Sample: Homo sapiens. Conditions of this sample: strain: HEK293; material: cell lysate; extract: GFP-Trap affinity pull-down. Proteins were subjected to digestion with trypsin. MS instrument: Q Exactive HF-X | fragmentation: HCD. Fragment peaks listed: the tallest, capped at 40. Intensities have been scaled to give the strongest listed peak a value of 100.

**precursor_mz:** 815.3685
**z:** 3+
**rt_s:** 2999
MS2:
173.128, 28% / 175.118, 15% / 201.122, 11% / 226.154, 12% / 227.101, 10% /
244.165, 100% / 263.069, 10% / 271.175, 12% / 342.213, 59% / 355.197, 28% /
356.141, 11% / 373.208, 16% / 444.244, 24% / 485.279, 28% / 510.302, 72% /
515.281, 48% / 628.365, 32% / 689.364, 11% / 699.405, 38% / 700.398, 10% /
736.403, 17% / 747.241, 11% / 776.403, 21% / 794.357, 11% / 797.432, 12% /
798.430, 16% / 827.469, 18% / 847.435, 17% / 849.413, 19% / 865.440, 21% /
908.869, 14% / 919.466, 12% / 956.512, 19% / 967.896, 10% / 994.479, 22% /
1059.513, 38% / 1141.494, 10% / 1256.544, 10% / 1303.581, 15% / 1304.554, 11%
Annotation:
226.154 y(2)-H2O
227.101 internal PE
244.165 y(2)
263.069 internal M(ox)D
271.175 b(3)
342.213 b(4)
355.197 y(3)-H2O
356.141 internal PEE
373.208 y(3)
444.244 y(4)
510.302 b(6)
515.281 y(5)
628.365 y(6)
699.405 y(7)
736.403 b(8)
847.435 b(9)-H2O
865.440 b(9)
908.869 b(17)^2+
967.896 y(17)^2+
994.479 b(10)
1059.513 y(10)
1256.544 b(12)
1303.581 y(12)
Candidates, best first:
* KAAAPAPEEEM(ox)DECEQALAAEPK, 0.99
Backbone bonds with an ion: 15 of 22 | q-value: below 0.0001 | Organism: Homo sapiens | Neutral mass: 2443.084 Da | Stretches of unproven order: K1-A3, P5-A6, P7-E8, C14-Q16, P22-K23